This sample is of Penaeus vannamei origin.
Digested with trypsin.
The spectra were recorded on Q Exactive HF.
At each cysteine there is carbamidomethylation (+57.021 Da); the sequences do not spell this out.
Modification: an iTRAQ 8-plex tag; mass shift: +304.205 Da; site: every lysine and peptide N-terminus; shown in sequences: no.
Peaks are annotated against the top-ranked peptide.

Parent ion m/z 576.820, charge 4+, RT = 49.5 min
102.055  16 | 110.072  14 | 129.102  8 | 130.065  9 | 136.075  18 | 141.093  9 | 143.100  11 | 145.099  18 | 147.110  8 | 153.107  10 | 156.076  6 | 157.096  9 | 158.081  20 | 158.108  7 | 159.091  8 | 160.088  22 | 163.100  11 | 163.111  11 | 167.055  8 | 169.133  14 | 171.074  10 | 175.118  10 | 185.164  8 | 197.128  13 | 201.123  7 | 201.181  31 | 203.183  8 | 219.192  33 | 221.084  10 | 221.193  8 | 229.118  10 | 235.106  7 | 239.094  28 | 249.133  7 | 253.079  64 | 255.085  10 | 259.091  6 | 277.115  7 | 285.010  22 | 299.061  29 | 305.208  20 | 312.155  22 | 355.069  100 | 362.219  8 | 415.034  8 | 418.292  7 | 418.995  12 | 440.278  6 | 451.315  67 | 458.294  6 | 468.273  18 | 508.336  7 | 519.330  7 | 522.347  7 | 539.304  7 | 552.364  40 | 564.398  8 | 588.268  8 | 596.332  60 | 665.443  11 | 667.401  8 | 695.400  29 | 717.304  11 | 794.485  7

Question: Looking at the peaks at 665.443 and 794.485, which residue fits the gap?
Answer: The gap is 129.042, which matches glutamate (E), residue mass 129.043.

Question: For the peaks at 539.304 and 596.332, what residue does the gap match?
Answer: The difference is 57.028, which corresponds to glycine (G), residue mass 57.021.

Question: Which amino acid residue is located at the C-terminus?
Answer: Lysine, written K.

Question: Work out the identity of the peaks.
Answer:
m/z 451.315: y1
m/z 552.364: y2
m/z 665.443: y3
m/z 794.485: y4
m/z 468.273: b1
m/z 539.304: b2
m/z 596.332: b3
m/z 695.400: b4
m/z 440.278: a1
m/z 667.401: a4
m/z 312.155: PVD internal
m/z 717.304: PVDFEE internal
m/z 102.055: imm E
m/z 136.075: imm Y
m/z 305.208: whole tag

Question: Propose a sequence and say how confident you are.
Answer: YAGVPVDFEEVEITK 0.99

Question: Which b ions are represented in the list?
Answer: b1, b2, b3 and b4.

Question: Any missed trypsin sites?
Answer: Missed sites: 0.